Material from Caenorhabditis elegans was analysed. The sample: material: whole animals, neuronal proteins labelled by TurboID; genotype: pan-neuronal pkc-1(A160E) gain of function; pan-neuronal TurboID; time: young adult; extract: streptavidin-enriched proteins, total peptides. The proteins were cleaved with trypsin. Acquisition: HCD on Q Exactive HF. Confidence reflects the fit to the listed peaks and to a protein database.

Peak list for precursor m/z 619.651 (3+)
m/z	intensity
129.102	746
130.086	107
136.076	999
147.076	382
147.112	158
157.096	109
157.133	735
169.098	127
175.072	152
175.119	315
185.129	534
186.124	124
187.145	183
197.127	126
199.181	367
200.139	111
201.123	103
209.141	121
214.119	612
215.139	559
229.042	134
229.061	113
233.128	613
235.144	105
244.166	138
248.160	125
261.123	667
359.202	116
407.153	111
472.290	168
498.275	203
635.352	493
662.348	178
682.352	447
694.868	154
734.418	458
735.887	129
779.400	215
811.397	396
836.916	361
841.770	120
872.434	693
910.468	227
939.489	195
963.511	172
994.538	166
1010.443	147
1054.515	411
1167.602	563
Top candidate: IADSFGVLDKESGLSYR
Posterior probability: 99%
Other possibilities: n/a
Molecular formula: C82H129N21O28; Calculated mass: 1855.9316 Da; Neutral mass: 1855.931 Da; Residues the ladder does not order: G6-V7, S12-Y16
Fragment matches:
| m/z | ion |
|---|---|
| 175.119 | y1 |
| 682.352 | y6 |
| 811.397 | y7 |
| 939.489 | y8 |
| 1054.515 | y9 |
| 1167.602 | y10 |
| 662.348 | y12++ |
| 735.887 | y13++ |
| 779.400 | y14++ |
| 836.916 | y15++ |
| 872.434 | y16++ |
| 185.129 | b2 |
| 157.133 | a2 |
| 129.102 | GV-CO internal |
| 157.096 | GV internal |
| 201.123 | LS internal |
| 407.153 | DSFG internal |
| 136.076 | immonium Y |